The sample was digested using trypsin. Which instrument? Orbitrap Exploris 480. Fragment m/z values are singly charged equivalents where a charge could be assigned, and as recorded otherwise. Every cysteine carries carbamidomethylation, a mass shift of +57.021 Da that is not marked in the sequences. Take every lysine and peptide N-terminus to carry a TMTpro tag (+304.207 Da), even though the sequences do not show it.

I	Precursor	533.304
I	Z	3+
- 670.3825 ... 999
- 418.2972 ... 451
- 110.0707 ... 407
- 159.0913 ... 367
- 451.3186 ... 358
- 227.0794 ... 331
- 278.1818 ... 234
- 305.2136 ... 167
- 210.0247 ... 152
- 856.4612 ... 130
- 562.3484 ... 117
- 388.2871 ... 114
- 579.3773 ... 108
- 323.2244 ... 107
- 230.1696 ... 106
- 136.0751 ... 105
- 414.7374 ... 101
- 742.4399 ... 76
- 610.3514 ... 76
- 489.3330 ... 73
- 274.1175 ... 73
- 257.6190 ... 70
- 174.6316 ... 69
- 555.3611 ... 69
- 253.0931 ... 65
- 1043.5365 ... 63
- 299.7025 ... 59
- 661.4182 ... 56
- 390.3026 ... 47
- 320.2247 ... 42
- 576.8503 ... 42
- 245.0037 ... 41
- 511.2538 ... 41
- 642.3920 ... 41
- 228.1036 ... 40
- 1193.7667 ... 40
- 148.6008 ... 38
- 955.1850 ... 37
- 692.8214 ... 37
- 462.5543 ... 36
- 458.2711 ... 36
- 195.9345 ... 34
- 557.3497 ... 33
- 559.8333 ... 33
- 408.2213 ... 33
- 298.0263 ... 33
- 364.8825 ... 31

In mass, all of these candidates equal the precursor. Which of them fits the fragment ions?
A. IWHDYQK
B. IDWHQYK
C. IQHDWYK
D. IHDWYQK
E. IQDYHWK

Best fit: D
The b and y ion matches total 5 for A, 4 for B, 2 for C, 9 for D and 2 for E.

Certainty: very strong, 99%
Ions assigned: 451.3186 is y1 | 579.3773 is y2 | 742.4399 is y3 | 1043.5365 is y5 | 418.2972 is b1 | 555.3611 is b2 | 278.1818 is b2++ | 670.3825 is b3 | 856.4612 is b4 | 562.3484 is y2-NH3 | 390.3026 is a1 | 642.3920 is a3 | 253.0931 is int(HD) | 110.0707 is H immonium | 136.0751 is Y immonium | 159.0913 is W immonium | 305.2136 is cleaved tag